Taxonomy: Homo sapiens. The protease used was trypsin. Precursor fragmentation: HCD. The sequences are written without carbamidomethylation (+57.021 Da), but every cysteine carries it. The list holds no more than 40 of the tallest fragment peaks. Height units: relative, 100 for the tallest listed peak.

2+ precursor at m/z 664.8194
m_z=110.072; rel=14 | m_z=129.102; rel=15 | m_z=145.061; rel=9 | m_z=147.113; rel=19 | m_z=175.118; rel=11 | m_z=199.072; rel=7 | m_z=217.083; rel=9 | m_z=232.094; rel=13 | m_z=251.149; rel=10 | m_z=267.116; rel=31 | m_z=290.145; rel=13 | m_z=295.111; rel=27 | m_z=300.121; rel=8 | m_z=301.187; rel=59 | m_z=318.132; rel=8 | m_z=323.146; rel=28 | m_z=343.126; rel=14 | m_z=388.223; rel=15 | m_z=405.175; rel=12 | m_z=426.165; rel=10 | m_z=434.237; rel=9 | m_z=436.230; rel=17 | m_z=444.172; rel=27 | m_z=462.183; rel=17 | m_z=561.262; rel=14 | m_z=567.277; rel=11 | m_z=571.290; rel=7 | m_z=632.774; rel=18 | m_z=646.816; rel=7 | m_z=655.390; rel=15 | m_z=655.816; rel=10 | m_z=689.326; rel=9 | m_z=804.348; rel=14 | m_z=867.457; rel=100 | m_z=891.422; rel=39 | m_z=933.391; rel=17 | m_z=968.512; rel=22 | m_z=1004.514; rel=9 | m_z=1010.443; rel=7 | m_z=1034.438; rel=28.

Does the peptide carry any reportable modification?
None to report.

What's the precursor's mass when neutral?
Neutral mass: 1327.624 Da; formula: (m/z − 1.00728) × 2.

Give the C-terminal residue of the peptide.
That is lysine (K).

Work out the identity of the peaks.
y1 +K (147.113), y3 +PG (301.187), y4 +S (388.223), y7 +GPL (655.390), y9 +PD (867.457), y9++ (434.237), y10 +T (968.512), b2 +SG (145.061), b3 +S (232.094), b5 +ET (462.183), y1-H2O (129.102), b4-H2O (343.126), b5-H2O (444.172), b11-H2O (1010.443), parent-H2O++ (655.816), internal SE-H2O (199.072), internal SE (217.083), internal SET-H2O (300.121), internal SET (318.132), internal PDGPLS (567.277)

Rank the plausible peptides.
SGSETPDGPLSPGK 99%

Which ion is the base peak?
The ion observed at m/z 867.457 is y9. It represents the last 9 residues (PDGPLSPGK), charge 1+.